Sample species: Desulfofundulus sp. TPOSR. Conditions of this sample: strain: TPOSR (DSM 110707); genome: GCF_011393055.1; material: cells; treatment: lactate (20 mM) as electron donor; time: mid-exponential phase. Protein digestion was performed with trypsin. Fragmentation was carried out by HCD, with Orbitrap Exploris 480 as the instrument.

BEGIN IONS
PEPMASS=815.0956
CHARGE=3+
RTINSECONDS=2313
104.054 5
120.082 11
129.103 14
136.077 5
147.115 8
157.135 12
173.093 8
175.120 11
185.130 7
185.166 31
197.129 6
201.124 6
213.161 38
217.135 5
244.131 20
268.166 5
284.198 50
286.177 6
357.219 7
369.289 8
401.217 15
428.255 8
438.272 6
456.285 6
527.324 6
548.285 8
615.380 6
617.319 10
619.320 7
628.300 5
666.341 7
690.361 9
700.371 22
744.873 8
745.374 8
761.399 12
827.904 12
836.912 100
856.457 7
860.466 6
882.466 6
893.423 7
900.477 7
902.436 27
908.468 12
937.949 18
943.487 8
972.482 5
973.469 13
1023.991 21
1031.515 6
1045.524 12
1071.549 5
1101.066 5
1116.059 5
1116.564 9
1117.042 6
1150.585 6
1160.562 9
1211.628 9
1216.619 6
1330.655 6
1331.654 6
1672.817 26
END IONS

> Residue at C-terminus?
R = arginine.

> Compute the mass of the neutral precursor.
Using (m/z − 1.00728) × 3, the mass is 2442.265 Da.

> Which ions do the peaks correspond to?
175.120 y1
401.217 y3
548.285 y4
619.320 y5
690.361 y6
761.399 y7
908.468 y8
1045.524 y9
1160.562 y10
1330.655 y12
744.873 y14^2
1672.817 y16
836.912 y16^2
902.436 y17^2
937.949 y18^2
973.469 y19^2
1023.991 y20^2
1116.059 y22^2
213.161 b2
284.198 b3
827.904 y16-H2O^2
893.423 y17-H2O^2
185.166 a2
157.135 internal AI-CO
173.093 internal TA
185.130 internal AI
244.131 internal TAA
268.166 internal AIT-H2O
286.177 internal AIT
104.054 imm M
120.082 imm F
745.374 y14^2 iso1
1116.564 y22^2 iso1
1331.654 y12 iso1

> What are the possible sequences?
IVAITAAMPSGTGLDHFAAAFPER (prob. 0.90)

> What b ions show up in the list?
b2 and b3.

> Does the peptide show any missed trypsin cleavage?
No missed cleavages.